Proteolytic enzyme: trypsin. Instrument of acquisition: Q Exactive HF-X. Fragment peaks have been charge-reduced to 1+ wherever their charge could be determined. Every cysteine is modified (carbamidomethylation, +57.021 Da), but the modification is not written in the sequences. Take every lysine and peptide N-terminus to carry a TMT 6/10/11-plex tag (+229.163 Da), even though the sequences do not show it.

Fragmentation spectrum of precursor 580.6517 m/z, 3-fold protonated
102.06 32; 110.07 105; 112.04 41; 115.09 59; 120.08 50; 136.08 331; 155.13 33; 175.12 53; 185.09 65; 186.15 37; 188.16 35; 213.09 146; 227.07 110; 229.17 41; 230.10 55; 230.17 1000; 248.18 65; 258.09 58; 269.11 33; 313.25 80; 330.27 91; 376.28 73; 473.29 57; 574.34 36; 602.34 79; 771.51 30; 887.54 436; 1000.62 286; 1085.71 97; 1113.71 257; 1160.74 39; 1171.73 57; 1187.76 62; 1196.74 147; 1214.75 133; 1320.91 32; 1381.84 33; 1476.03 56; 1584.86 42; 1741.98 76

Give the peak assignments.
230.17 cleaved tag, 887.54 b4, 136.08 Imm-Y, 1000.62 b5, 1113.71 b6, 1196.74 b7-H2O, 1214.75 b7, 1085.71 a6, 269.11 y2

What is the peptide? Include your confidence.
GQKDLLTPCYS
Confidence: 99%

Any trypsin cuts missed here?
1: after K3.